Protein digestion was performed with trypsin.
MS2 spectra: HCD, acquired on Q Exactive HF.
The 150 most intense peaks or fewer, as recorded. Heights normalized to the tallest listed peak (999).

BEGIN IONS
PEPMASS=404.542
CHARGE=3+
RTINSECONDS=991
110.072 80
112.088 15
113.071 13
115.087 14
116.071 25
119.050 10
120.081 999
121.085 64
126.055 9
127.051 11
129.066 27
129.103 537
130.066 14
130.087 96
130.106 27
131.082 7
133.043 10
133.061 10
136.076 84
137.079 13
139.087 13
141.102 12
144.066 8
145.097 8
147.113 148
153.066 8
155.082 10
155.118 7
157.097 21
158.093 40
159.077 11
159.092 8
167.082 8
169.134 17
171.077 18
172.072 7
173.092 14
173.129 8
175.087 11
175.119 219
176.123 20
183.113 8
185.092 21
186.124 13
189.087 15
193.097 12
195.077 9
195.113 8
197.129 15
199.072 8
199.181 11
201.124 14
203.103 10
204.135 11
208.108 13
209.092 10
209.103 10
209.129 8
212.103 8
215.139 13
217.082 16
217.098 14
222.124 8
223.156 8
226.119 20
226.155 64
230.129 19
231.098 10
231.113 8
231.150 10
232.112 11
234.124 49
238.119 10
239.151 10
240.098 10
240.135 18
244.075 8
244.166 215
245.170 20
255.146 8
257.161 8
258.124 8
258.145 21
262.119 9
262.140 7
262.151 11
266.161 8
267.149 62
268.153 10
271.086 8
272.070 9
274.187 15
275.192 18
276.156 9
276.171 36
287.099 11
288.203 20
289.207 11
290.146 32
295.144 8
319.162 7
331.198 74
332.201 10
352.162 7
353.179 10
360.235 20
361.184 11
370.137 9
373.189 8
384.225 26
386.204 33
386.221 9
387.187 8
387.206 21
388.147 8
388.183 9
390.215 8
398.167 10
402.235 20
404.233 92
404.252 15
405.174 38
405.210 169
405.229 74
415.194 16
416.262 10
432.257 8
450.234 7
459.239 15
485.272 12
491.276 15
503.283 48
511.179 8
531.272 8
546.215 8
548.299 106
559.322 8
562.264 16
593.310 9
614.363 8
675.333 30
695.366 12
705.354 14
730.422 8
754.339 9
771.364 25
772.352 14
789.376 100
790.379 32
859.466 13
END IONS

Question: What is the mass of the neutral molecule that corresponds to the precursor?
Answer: (m/z − 1.00728) × 3 = 1210.604 Da.

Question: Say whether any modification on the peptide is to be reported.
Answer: No, there is none to report.

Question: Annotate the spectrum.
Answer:
- y1, 147.11
- y2, 244.17
- y3, 331.20
- y4, 402.24
- y5, 503.28
- y7, 675.33
- y8, 789.38
- y9^2, 459.24
- b2, 295.14
- y1-18, 129.10
- y1-17, 130.09
- y2-18, 226.16
- y3-18^2, 157.10
- y4-18, 384.23
- y5-18, 485.27
- y8-18, 771.36
- y8-17, 772.35
- y9-18^2, 450.23
- a2, 267.15
- int. AS-28, 131.08
- int. TA-28, 145.10
- int. TA-18, 155.08
- int. AS, 159.08
- int. SP-18, 167.08
- int. NG, 172.07
- int. TA, 173.09
- int. SP, 185.09
- int. DT-28, 189.09
- int. DT-18, 199.07
- int. DT, 217.08
- int. FK, 276.17
- int. NGD, 287.10
- int. NGDT, 388.15
- int. FKN, 390.22
- int. KNGD, 415.19
- imm(F), 120.08
- imm(F) isotope, 121.09
- y1-18 isotope, 130.11
- y2 isotope, 245.17
- a2 isotope, 268.15
- y3 isotope, 332.20
- y8 isotope, 790.38

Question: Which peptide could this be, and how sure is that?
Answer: FFKNGDTASPK
Probability correct: 0.99
Another precursor seems to contribute: NFGMGKR/2 at m/z 405.21, with y1 175.12, b2 262.12, y3 360.24, y4 491.28, y5 548.30, y6 695.37